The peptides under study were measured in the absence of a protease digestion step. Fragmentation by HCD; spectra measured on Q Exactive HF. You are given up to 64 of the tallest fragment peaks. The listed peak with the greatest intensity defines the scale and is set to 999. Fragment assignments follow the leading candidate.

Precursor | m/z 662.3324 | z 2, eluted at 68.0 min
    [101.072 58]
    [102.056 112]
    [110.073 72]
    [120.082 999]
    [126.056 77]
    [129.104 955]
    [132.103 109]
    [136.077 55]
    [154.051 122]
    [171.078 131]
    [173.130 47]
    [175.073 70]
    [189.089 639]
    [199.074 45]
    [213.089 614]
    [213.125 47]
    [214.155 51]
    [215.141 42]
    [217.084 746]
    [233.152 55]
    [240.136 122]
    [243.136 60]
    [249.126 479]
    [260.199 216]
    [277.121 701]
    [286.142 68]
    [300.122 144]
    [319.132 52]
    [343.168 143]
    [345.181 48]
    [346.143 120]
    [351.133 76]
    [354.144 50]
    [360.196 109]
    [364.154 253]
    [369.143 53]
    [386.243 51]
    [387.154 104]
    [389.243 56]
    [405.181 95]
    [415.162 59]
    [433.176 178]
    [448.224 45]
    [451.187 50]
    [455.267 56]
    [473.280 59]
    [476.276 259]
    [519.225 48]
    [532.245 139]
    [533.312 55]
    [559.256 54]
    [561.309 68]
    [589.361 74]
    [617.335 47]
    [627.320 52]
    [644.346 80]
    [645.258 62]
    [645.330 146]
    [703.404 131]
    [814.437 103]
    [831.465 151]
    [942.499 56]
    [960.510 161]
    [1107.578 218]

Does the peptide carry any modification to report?
The answer is no.

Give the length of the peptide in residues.
A total of 11 residues.

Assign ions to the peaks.
132.103 is y1 +L; 260.199 is y2 +K; 389.243 is y3 +E; 476.276 is y4 +S; 589.361 is y5 +L; 703.404 is y6 +N; 831.465 is y7 +Q; 960.510 is y8 +E; 1107.578 is y9 +F; 217.084 is b2 +SE; 364.154 is b3 +F; 814.437 is y7-NH3; 942.499 is y8-H2O; 199.074 is b2-H2O; 346.143 is b3-H2O; 189.089 is a2; 249.126 is int. EF-CO; 277.121 is int. EF; 345.181 is int. SEK; 405.181 is int. FEQ; 519.225 is int. FEQN; 101.072 is Imm-Q; 102.056 is Imm-E; 120.082 is Imm-F

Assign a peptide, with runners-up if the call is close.
SEFEQNLSEKL (prob. 99%)

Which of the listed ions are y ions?
y1, y2, y3, y4, y5, y6, y7, y8 and y9.

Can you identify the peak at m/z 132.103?
The identity of the m/z 132.103 peak is y1: the last residue (L), charge 1+.